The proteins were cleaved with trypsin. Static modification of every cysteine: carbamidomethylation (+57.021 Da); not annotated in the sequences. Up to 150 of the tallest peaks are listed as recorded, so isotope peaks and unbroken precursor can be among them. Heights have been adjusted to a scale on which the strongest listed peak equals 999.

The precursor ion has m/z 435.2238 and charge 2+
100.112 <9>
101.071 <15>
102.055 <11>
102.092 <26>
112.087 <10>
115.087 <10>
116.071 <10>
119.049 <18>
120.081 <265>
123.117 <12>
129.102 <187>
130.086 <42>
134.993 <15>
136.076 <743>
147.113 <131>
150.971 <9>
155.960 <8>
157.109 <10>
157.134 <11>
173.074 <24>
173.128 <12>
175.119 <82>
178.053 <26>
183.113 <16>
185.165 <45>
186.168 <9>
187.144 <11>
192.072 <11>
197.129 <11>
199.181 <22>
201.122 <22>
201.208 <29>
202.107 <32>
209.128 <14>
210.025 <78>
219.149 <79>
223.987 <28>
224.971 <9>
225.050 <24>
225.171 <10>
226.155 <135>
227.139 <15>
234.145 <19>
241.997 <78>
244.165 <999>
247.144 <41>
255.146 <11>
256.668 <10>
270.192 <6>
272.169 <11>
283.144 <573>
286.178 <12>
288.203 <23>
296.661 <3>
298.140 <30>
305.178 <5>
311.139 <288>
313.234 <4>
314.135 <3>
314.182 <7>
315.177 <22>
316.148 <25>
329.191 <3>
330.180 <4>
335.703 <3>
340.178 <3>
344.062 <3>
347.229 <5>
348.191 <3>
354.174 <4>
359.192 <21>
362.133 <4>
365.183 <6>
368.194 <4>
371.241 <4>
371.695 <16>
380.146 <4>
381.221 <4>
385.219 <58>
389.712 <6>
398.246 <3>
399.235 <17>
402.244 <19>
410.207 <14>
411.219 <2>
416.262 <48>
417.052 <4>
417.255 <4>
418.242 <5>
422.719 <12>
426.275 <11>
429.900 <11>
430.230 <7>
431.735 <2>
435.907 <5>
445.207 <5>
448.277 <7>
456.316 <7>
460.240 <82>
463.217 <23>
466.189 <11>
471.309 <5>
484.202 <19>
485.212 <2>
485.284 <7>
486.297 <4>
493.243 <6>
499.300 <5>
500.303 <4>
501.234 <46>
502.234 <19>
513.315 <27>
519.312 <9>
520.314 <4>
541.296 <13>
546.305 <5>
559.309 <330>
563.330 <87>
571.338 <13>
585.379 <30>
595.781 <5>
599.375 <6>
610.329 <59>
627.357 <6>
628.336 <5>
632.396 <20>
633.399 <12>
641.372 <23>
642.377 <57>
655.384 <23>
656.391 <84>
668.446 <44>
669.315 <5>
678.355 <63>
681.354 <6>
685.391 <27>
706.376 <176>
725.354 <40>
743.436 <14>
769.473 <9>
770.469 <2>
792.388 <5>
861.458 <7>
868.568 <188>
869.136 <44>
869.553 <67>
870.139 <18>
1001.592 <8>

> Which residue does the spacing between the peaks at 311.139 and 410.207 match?
The gap comes to 99.068. The residue that fits is valine (V), residue mass 99.068.

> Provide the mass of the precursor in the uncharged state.
Take the m/z, subtract 1.00728, multiply what remains by 2, and you get 868.433 Da.

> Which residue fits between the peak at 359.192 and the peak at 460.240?
Delta = 101.048; match: threonine (T) (residue mass 101.048).

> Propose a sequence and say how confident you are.
* YFVTDPK	very strong, 99%

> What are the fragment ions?
y1 +K at 147.113; y2 +P at 244.165; y3 +D at 359.192; y4 +T at 460.240; y5 +V at 559.309; y6 +F at 706.376; b2 +YF at 311.139; b3 +V at 410.207; y1-H2O at 129.102; y1-NH3 at 130.086; y2-H2O at 226.155; y2-NH3 at 227.139; y5-H2O at 541.296; b4-H2O at 493.243; a2 at 283.144; int VT-CO at 173.128; int VT-H2O at 183.113; int VT at 201.122; int FV-CO at 219.149; int FV at 247.144; int VTD-H2O at 298.140; int TDP at 314.135; int VTD at 316.148; int FVT-H2O at 330.180; int FVT at 348.191; int FVTD at 463.217; F immonium at 120.081; Y immonium at 136.076

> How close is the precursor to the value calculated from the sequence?
theoretical_mz=435.2238; error=0.0 ppm.